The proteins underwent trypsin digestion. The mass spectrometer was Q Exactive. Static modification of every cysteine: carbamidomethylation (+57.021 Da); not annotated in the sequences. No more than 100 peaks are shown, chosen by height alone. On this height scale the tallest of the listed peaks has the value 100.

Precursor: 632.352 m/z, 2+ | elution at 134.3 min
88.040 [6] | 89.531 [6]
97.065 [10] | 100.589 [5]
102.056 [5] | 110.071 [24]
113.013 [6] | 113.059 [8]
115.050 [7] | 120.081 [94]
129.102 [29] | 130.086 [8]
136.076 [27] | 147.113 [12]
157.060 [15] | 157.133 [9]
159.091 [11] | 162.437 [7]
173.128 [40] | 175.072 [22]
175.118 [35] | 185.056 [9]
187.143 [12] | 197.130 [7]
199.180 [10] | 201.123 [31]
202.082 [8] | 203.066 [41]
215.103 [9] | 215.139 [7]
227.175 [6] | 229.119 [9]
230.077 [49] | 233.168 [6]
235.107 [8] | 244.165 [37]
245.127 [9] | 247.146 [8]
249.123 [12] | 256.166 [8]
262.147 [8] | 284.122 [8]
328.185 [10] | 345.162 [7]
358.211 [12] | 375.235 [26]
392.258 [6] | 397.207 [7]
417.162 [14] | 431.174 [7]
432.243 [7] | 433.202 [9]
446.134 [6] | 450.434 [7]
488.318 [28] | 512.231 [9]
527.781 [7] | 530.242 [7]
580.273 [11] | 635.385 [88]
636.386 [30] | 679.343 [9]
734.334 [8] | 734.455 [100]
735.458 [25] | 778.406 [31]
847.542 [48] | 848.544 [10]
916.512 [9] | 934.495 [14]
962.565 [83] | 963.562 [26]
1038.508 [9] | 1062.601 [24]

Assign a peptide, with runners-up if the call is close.
1. SDVDLVFLLSR | secure

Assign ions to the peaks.
imm D 88.040, imm F 120.081, internal LS-28 173.128, a2 175.072, y1 175.118, b2-18 185.056, internal LL-28 199.180, internal LS 201.123, b2 203.066, internal DV 215.103, internal LL 227.175, internal DL 229.119, y2-17 245.127, internal VF 247.146, y2 262.147, b3-18 284.122, internal VDL 328.185, y3-17 358.211, y3 375.235, b4 417.162, y4 488.318, b5-18 512.231, b5 530.242, y5 635.385, y5 isotope 636.386, y6 734.455, y6 isotope 735.458, y7 847.542, y7 isotope 848.544, y8 962.565, y8 isotope 963.562

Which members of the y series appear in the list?
y1, y2, y3, y4, y5, y6, y7 and y8.

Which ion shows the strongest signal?
What appears at m/z 734.455 is y6, namely the last 6 residues (VFLLSR), charge 1+.